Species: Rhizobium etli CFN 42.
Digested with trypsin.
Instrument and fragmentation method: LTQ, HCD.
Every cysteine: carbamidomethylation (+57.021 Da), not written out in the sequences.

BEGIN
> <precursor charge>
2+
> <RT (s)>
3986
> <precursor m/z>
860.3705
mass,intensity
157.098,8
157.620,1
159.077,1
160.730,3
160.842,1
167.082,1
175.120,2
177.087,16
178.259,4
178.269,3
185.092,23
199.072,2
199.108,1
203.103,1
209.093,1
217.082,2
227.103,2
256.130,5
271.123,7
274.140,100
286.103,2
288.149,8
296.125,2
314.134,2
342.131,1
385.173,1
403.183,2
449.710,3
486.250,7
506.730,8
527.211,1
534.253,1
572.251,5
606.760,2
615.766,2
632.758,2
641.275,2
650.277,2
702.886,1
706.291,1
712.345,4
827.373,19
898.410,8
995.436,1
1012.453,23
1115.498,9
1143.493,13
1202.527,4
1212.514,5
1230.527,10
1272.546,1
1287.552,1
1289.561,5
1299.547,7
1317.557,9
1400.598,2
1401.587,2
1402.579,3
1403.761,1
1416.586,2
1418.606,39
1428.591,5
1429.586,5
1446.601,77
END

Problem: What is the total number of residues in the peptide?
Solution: Number of residues: 16.

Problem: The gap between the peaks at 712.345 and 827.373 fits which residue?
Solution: The distance between the peaks is 115.028, which fits the residue mass of aspartate (D), 115.027.

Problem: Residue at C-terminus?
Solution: Alanine [A].

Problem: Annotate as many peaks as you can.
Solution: int. PS-CO at 157.098, y(2)-H2O at 159.077, int. PS-H2O at 167.082, y(2) at 177.087, int. PS at 185.092, int. SE-H2O at 199.072, int. PT at 199.108, int. PE-H2O at 209.093, int. SE at 217.082, int. PE at 227.103, y(3)-H2O at 256.130, b(2)-NH3 at 271.123, y(3) at 274.140, b(2) at 288.149, int. SEP-H2O at 296.125, int. SEP at 314.134, int. PED at 342.131, y(4)-H2O at 385.173, y(4) at 403.183, b(8)++ at 449.710, b(4) at 486.250, b(9)++ at 506.730, int. PEDAN at 527.211, b(10)++ at 572.251, b(11)-H2O++ at 606.760, b(11)++ at 615.766, b(12)-H2O++ at 650.277, b(6) at 712.345, b(7) at 827.373, b(8) at 898.410, b(9)-NH3 at 995.436, b(9) at 1012.453, a(10) at 1115.498, b(10) at 1143.493, a(11) at 1202.527, b(11)-H2O at 1212.514, b(11) at 1230.527, a(12) at 1289.561, b(12)-H2O at 1299.547, b(12) at 1317.557, a(13) at 1418.606, b(13)-H2O at 1428.591, b(13)-NH3 at 1429.586, b(13) at 1446.601

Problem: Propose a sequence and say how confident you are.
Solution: MRPTPEDANMSSEPSA (confident)